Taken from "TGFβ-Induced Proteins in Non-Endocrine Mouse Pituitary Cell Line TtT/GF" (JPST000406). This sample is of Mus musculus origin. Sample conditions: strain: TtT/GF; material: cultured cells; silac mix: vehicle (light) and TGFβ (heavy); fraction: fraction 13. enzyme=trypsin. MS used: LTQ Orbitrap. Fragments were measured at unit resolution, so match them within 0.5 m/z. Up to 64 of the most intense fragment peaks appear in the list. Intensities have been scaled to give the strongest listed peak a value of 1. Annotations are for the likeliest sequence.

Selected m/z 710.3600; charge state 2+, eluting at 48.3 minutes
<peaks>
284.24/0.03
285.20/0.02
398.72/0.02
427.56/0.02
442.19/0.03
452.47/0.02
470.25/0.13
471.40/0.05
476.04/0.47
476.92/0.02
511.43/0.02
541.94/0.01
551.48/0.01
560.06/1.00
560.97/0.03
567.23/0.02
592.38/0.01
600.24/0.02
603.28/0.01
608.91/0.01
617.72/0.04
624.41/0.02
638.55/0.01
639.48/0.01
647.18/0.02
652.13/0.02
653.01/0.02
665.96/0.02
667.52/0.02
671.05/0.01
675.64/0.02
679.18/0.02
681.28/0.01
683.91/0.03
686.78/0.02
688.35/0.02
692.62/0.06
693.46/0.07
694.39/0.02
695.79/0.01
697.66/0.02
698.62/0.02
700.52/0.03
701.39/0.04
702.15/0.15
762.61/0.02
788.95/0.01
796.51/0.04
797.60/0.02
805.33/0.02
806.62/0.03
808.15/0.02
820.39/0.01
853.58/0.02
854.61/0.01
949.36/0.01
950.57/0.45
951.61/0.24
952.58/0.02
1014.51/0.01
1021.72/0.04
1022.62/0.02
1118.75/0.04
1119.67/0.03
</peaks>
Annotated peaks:
y6 796.51
y8 +PG 950.57
y8^2 476.04
y9 +A 1021.72
y9^2 511.43
y10 +P 1118.75
y10^2 560.06
b4 470.25
b5 +P 567.23
b2-H2O 284.24
a4 442.19
a7 693.46
prec-H2O^2 701.39
prec-NH3^2 702.15
b4 13C 471.40
y6 13C 797.60
y8 13C 951.61
y9 13C 1022.62
y10 13C 1119.67
Proposed peptides:
1. WDPAPGPVQQYR[+6.0201] (very high)
Monoisotopic mass: 1418.7038 Da
Intensity explained: 77%
Bond coverage: 5 of 11